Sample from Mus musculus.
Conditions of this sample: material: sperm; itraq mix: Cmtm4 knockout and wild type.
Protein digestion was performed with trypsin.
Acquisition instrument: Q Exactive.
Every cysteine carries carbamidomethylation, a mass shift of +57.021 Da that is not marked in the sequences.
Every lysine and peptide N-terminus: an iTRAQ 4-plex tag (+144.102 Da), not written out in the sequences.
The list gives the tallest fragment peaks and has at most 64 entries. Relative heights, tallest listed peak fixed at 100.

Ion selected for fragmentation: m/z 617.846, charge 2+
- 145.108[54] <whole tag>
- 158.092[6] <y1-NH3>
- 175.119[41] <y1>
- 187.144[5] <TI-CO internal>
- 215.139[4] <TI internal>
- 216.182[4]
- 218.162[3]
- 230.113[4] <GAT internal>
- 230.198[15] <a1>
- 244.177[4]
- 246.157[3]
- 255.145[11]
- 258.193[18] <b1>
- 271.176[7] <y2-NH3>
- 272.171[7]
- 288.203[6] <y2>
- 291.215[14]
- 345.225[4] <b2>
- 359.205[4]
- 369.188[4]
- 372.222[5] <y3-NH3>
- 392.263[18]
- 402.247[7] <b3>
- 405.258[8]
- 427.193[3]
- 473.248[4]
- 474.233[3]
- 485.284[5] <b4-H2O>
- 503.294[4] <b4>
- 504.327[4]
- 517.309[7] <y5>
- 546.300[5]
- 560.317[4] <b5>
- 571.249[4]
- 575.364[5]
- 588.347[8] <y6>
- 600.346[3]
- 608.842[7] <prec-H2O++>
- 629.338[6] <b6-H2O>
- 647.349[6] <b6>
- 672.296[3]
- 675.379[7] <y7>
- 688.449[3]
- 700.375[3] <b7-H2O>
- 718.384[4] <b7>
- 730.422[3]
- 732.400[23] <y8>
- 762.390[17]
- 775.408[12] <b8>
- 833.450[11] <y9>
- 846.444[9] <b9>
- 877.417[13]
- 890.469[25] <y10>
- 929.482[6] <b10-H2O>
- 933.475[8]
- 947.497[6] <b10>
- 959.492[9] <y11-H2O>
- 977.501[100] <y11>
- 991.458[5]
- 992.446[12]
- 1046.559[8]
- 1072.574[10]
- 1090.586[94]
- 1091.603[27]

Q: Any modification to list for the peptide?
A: Negative.

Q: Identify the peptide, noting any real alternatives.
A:
- LSGTGSAGATIR	near certain

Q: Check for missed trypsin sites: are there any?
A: None were missed.

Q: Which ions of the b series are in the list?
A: b1, b2, b3, b4, b5, b6, b7, b8, b9 and b10.